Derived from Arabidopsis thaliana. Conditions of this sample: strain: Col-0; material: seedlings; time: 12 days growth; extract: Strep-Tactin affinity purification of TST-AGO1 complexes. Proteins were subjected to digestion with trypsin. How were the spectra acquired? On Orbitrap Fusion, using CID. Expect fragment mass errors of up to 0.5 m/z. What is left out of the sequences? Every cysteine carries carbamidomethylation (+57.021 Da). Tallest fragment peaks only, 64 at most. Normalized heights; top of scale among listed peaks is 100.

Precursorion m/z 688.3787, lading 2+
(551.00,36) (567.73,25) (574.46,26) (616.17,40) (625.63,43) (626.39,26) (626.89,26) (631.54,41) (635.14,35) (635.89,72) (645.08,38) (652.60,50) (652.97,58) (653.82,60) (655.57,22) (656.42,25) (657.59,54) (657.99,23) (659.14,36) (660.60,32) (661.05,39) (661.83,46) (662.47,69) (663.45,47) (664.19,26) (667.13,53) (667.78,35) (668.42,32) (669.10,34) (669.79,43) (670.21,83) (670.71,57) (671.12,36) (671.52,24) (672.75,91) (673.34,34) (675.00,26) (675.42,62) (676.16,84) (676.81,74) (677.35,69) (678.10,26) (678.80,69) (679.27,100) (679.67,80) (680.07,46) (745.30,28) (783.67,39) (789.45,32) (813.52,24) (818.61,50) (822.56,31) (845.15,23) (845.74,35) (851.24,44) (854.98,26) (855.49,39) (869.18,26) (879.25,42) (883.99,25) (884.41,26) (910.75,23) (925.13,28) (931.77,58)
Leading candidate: (pyro)-QYAVLDEKVLSK [highly likely]
Modifications: cyclisation to pyroglutamate on the N-terminus
Calculated mass: 1374.7395 Da
Intensity explained: 8%
Backbone bonds with an ion: 3 of 11
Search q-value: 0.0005
Order taken from the database: Q1-L5, K8-K12
Assigned peaks:
| m/z | ion |
|---|---|
| 574.46 | y5+ |
| 818.61 | y7+ |
| 673.34 | b6+ |
| 679.27 | prec-H2O++ |